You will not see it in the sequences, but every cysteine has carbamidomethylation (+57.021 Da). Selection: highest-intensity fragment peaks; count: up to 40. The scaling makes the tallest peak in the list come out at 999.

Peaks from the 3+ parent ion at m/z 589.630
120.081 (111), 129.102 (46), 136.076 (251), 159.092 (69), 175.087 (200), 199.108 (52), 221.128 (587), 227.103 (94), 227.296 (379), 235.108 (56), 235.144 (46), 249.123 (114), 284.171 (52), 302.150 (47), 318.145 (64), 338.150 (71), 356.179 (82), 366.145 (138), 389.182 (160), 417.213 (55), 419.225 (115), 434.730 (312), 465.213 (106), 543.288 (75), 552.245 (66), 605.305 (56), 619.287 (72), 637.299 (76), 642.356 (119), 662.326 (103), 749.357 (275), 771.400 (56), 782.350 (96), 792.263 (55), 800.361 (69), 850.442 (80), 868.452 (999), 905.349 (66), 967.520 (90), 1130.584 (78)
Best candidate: TFSVW[Oxidation]YVPEVTGTHK [0.75]; else another sequence or form [0.25]
Assignments:
m/z 284.171: y2
m/z 543.288: y5
m/z 642.356: y6
m/z 771.400: y7
m/z 868.452: y8
m/z 434.730: y8++
m/z 967.520: y9
m/z 1130.584: y10
m/z 249.123: b2
m/z 637.299: b5
m/z 800.361: b6
m/z 129.102: y1-H2O
m/z 850.442: y8-H2O
m/z 318.145: b3-H2O
m/z 417.213: b4-H2O
m/z 619.287: b5-H2O
m/z 782.350: b6-H2O
m/z 221.128: a2
m/z 199.108: int PE-CO
m/z 227.103: int PE
m/z 235.108: int FS
m/z 302.150: int VW[Oxidation]
m/z 338.150: int W[Oxidation]Y-CO
m/z 366.145: int W[Oxidation]Y
m/z 389.182: int SVW[Oxidation]
m/z 465.213: int VW[Oxidation]Y
m/z 552.245: int SVW[Oxidation]Y
m/z 120.081: immonium F
m/z 136.076: immonium Y
m/z 159.092: immonium W

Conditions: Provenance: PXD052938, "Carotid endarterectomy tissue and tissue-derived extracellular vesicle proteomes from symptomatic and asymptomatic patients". The biological material was derived from Homo sapiens. Digestion was done with trypsin. Which instrument and fragmentation? Orbitrap Exploris 480 and HCD.